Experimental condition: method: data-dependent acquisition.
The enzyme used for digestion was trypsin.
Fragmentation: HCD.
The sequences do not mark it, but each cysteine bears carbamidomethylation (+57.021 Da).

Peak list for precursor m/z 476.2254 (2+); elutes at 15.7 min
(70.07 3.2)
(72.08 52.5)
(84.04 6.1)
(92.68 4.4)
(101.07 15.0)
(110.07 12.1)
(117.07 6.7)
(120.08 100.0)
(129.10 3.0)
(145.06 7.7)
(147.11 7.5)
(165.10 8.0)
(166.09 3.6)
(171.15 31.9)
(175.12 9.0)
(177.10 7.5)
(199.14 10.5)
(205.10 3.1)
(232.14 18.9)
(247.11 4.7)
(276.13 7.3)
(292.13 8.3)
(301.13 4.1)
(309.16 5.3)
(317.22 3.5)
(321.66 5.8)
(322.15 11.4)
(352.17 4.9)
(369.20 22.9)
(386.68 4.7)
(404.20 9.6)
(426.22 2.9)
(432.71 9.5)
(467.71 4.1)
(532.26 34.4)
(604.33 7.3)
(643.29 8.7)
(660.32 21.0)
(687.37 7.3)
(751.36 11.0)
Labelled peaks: y1 175.12; y2 232.14; y3 369.20; y4 532.26; y5 660.32; y6++ 404.20; y7++ 432.71; b2 145.06; b3 292.13; y3-NH3 352.17; y5-NH3 643.29; y5-NH3++ 322.15; a2 117.07; precursor-NH3++ 467.71; internal GF-CO 177.10; internal GF 205.10; internal FQ 276.13; internal YH 301.13; imm. Q-NH3 84.04; imm. Q 101.07; imm. H 110.07; imm. F 120.08
First choice: SGFQYHGR, 0.99
PTMs: none
Chemical formula: C42H58N14O12
Explained intensity: 65%
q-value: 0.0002
Observed mass: 950.436 Da
Residues whose order the peaks leave open: none